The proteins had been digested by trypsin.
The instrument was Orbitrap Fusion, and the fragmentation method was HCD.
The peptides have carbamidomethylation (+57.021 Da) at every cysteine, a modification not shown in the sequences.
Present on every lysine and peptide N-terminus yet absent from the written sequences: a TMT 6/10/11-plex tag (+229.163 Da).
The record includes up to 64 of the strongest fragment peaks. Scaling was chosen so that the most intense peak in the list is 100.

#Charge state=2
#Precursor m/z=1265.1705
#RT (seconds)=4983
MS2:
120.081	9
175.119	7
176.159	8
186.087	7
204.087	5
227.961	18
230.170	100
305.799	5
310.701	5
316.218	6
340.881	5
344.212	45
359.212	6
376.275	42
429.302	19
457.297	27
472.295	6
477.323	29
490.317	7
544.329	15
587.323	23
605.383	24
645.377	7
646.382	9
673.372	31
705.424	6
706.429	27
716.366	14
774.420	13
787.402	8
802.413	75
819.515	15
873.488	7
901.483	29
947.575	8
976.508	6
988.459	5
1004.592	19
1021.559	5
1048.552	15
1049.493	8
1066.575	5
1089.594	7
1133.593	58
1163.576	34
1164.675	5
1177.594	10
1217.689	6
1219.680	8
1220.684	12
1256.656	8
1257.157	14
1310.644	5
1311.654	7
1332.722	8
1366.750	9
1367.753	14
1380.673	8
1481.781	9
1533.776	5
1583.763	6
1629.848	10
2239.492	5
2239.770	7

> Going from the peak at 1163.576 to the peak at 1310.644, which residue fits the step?
They sit 147.068 apart, and that matches phenylalanine (F) (residue mass 147.068).

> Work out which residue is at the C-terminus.
K (lysine).

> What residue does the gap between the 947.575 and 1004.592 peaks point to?
The spacing comes out at 57.017. That corresponds to glycine (G), residue mass 57.021.

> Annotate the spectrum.
376.275 (y1); 477.323 (y2); 605.383 (y3); 706.429 (y4); 819.515 (y5); 947.575 (y6); 1004.592 (y7); 1219.680 (y9); 1366.750 (y10); 1481.781 (y11); 344.212 (b1); 457.297 (b2); 544.329 (b3); 673.372 (b4); 802.413 (b5); 901.483 (b6); 1048.552 (b7); 1163.576 (b8); 1310.644 (b9); 316.218 (a1); 429.302 (a2); 645.377 (a4); 774.420 (a5); 873.488 (a6); 1256.656 (prec-NH3^2); 186.087 (internal-QG); 120.081 (imm F); 230.170 (tag ion); 1220.684 (y9 13C); 1257.157 (prec-NH3^2 13C); 1311.654 (b9 13C); 1367.753 (y10 13C)

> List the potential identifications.
NLSEEVFDFSQGQITQTK (0.99)

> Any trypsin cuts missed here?
No missed cleavages.

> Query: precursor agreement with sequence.
Error +4.0 ppm vs. calculated m/z 1265.1655.